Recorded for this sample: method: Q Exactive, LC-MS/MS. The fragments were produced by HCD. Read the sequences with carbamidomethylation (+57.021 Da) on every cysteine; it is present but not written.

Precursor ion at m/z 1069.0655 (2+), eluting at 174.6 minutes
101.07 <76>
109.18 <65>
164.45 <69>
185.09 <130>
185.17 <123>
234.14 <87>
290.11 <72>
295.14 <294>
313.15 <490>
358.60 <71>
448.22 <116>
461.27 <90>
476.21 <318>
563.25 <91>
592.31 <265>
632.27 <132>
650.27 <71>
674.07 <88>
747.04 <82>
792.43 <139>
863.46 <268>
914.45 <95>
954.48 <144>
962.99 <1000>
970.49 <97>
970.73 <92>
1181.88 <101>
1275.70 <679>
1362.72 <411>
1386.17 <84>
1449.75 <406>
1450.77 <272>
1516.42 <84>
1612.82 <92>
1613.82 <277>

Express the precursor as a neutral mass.
Neutral mass = 2 × (m/z − 1.00728) = 2136.116 Da.

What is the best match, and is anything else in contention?
VIPSQYSSPTTIATVMNLSK (prob. 99%)

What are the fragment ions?
y2: 234.14
y4: 461.27
y5: 592.31
y7: 792.43
y8: 863.46
y12: 1275.70
y13: 1362.72
y14: 1449.75
y15: 1612.82
y17^2: 914.45
y18^2: 962.99
y18-NH3^2: 954.48
a2: 185.17
PS internal: 185.09
PSQ-H2O internal: 295.14
PSQ internal: 313.15
PSQY internal: 476.21
PSQYS internal: 563.25
PSQYSS internal: 650.27
immonium Q: 101.07

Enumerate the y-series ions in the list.
y2, y4, y5, y7, y8, y12, y13, y14, y15, y17 and y18.

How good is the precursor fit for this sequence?
Theory gives m/z 1069.0641; the error is then +1.3 ppm.